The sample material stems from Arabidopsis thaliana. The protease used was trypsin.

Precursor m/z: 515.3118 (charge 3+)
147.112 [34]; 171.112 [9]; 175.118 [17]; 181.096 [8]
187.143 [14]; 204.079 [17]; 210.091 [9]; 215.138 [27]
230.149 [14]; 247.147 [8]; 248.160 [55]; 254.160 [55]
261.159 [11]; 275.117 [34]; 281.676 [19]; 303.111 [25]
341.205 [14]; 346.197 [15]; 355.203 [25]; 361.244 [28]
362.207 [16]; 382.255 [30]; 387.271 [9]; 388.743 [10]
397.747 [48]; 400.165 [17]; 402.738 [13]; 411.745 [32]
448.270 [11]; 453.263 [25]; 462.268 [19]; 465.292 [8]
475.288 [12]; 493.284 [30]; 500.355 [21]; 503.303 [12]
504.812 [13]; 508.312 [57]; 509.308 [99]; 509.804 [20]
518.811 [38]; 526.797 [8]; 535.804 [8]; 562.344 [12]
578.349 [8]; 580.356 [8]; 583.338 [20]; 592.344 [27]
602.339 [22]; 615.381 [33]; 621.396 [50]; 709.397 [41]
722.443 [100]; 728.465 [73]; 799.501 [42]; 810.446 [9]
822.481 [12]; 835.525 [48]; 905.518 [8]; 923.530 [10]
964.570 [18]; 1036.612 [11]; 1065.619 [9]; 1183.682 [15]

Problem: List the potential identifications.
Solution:
1) RPKPTELTLFLTK: 0.99

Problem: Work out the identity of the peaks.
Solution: 722.443 -> y6; 509.308 -> parent-H2O^3; 508.312 -> y4; 248.160 -> y2; 254.160 -> b2; 621.396 -> y5; 835.525 -> y7; 709.397 -> b6; 518.811 -> b9^2; 147.112 -> y1; 411.745 -> b7^2; 382.255 -> b3; 361.244 -> y3; 215.138 -> internal-LT; 592.344 -> b10^2; 453.263 -> b8-H2O^2; 355.203 -> b6^2; 583.338 -> b10-H2O^2; 509.804 -> b9-H2O^2; 281.676 -> b5-H2O^2; 462.268 -> b8^2; 964.570 -> y8; 362.207 -> internal-TLF; 346.197 -> b6-H2O^2; 1183.682 -> b10; 187.143 -> internal-LT-CO; 230.149 -> y2-H2O; 402.738 -> b7-H2O^2; 475.288 -> internal-LTLF; 822.481 -> b7; 562.344 -> b5-H2O; 1036.612 -> b9; 261.159 -> internal-LF; 923.530 -> b8; 1065.619 -> y9; 580.356 -> b5; 905.518 -> b8-H2O

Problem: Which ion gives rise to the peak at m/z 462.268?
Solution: The ion at m/z 462.268 is b8^2, corresponding to the first 8 residues (RPKPTELT), charge 2+.

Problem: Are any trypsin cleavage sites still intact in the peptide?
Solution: No, none.

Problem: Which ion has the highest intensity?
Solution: Peak at m/z 722.443, assigned y6: the last 6 residues (TLFLTK), charge 1+.

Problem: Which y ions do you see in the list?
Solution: y1, y2, y3, y4, y5, y6, y7, y8 and y9.